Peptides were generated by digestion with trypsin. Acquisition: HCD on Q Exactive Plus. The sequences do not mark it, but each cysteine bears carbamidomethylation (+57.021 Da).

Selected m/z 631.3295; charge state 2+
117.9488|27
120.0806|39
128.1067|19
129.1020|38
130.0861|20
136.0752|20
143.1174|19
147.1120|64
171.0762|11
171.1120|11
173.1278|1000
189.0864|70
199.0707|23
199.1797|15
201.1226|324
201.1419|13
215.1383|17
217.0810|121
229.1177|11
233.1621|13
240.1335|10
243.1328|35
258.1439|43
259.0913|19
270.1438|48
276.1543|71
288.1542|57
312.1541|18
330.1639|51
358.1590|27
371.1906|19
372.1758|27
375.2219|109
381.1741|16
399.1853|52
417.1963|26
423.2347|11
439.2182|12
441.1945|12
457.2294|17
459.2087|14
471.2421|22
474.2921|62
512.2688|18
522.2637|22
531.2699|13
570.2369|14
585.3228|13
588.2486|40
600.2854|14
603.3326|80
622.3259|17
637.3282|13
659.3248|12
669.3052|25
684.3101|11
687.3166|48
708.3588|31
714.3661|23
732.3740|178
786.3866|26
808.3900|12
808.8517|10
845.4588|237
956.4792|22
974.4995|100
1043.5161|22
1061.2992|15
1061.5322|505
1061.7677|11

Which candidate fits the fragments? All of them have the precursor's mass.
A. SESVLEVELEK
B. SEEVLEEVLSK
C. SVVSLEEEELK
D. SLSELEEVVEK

SLSELEEVVEK, listed as D. In terms of matched b and y ions, the counts are 3 for A, 3 for B, 1 for C and 15 for D.

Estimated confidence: 99%
Fragment matches: 129.10 is y1-H2O | 130.09 is y1-NH3 | 147.11 is y1 | 173.13 is a2 | 189.09 is int(SE-CO) | 199.07 is int(SE-H2O) | 201.12 is b2 | 215.14 is int(EL-CO) | 217.08 is int(SE) | 229.12 is int(EV) | 243.13 is int(EL) | 258.14 is y2-H2O | 259.09 is int(EE) | 270.14 is b3-H2O | 276.15 is y2 | 288.15 is b3 | 312.15 is int(LSE-H2O) | 330.16 is int(LSE) | 358.16 is int(EEV) | 372.18 is int(ELE) | 375.22 is y3 | 399.19 is b4-H2O | 417.20 is b4 | 423.23 is y7²⁺ | 457.23 is int(EEVV) | 459.21 is int(SELE) | 471.24 is int(LEEV) | 474.29 is y4 | 512.27 is b5-H2O | 522.26 is y9-H2O²⁺ | 531.27 is y9²⁺ | 585.32 is y5-H2O | 603.33 is y5 | 622.33 is p-H2O²⁺ | 659.32 is b6 | 714.37 is y6-H2O | 732.37 is y6 | 845.46 is y7 | 974.50 is y8 | 1043.52 is y9-H2O | 1061.53 is y9